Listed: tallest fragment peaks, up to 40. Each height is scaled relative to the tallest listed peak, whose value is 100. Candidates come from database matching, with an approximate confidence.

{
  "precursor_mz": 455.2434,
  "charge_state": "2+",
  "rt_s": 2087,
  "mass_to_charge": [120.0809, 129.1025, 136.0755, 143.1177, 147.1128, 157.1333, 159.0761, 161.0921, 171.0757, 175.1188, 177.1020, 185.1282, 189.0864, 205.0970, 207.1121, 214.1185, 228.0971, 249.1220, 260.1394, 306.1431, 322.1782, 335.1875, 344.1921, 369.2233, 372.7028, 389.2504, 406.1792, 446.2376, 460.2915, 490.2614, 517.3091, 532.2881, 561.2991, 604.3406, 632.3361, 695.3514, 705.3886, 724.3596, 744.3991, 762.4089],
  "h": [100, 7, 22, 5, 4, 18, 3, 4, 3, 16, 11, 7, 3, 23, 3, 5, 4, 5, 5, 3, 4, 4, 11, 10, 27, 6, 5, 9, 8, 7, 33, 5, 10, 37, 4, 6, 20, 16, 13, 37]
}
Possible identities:
#1 FGTSGATLR - 0.99
PTMs: none | Chemical formula: C39H64N12O13 | Calculated monoisotopic mass: 908.4716 Da | Precursor mass error: +0.7 ppm | Share of listed intensity explained: 70% | From protein: tripeptidyl-peptidase II (AXG93_2415s1050, A0A176VXA7) | Position in protein: 555-563 | Protein's organism: Marchantia polymorpha | Neutral mass: 908.472 Da | Order not fixed by the main ion series: T7-L8
Ion assignments:
120.0809  Imm-F
159.0761  internal GT
161.0921  internal TS-CO
171.0757  internal TS-H2O
175.1188  y1
177.1020  a2
189.0864  internal TS
205.0970  b2
306.1431  b3
344.1921  y7-H2O++
372.7028  y8-H2O++
389.2504  y3
446.2376  precursor-H2O++
460.2915  y4
517.3091  y5
604.3406  y6
705.3886  y7
744.3991  y8-H2O
762.4089  y8

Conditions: Species: Marchantia polymorpha. Sample details: run type: fraction series; material: thallus with rhizoids; pooled conditions: Tak-1, Tak-2, Mpfer-1, Mpmri-1; extract: strong cation exchange fractionation; fraction: SCX fraction 7. The proteins underwent trypsin digestion. Instrument: Q Exactive Plus, HCD.